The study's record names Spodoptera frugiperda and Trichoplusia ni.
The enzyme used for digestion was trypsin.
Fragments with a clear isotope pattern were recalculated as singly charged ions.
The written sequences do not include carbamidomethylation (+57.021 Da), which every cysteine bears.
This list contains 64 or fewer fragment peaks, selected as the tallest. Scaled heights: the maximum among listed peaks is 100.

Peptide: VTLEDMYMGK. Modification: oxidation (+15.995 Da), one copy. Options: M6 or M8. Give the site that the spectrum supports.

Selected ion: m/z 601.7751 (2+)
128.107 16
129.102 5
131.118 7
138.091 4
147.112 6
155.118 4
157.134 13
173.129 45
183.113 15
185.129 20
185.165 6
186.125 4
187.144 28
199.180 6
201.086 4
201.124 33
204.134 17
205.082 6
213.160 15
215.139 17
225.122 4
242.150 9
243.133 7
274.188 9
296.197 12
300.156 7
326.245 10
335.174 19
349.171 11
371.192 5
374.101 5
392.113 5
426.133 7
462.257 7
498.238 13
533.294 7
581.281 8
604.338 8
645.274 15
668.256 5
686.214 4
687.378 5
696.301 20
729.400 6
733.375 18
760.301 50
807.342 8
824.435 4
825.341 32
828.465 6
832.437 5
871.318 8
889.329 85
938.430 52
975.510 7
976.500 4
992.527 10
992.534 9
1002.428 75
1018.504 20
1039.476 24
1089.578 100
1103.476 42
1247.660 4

The site is M6, that is, VTLEDM[Oxidation]YMGK. Judged by y3 at 335.174 and y4 at 498.238, the fit is to M6 and not to M8.

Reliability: 0.99
Interpreted peaks:
1002.428: y8
938.430: y8-CH4SO
760.301: y6
173.129: a2
1103.476: y9
201.124: b2
825.341: y7-CH4SO
187.144: internal TL-CO
1039.476: y9-CH4SO
696.301: y6-CH4SO
335.174: y3
215.139: internal TL
204.134: y2
645.274: y5
183.113: b2-H2O
498.238: y4
296.197: b3-H2O
243.133: internal LE
426.133: internal DM[Oxidation]Y
147.112: y1
374.101: internal EDM[Oxidation]-H2O
129.102: y1-H2O
392.113: internal EDM[Oxidation]
186.125: y2-H2O
225.122: internal LE-H2O